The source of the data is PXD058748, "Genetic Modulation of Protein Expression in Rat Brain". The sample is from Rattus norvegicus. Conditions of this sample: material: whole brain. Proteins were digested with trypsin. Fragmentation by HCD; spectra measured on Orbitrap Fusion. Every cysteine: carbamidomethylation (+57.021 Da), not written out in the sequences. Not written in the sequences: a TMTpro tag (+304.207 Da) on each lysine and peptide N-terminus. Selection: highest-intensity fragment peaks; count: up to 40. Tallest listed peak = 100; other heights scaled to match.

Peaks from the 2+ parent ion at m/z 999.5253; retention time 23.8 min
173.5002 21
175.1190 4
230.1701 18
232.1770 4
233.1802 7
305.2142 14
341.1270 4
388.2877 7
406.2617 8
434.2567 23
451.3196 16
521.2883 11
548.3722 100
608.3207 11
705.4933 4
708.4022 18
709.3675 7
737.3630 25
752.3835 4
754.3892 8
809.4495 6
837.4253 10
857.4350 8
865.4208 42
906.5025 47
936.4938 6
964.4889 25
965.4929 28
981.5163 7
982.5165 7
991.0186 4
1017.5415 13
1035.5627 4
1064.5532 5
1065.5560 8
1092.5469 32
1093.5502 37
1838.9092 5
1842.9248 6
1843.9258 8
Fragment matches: 451.3196 is y1, 548.3722 is y2, 708.4022 is y3, 809.4495 is y4, 906.5025 is y5, 434.2567 is b1, 521.2883 is b2, 608.3207 is b3, 737.3630 is b4, 865.4208 is b5, 964.4889 is b6, 1092.5469 is b7, 1017.5415 is y6-NH3, 406.2617 is a1, 709.3675 is a4, 837.4253 is a5, 936.4938 is a6, 1064.5532 is a7, 991.0186 is precursor-NH3++, 305.2142 is tag ion, 965.4929 is b6 13C, 1093.5502 is b7 13C
Peptide matches:
1. ESSEQVQPTCPK (secure)
Bonds covered: 11 of 11; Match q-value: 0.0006; Organism: Rattus norvegicus; Neutral mass: 1997.036 Da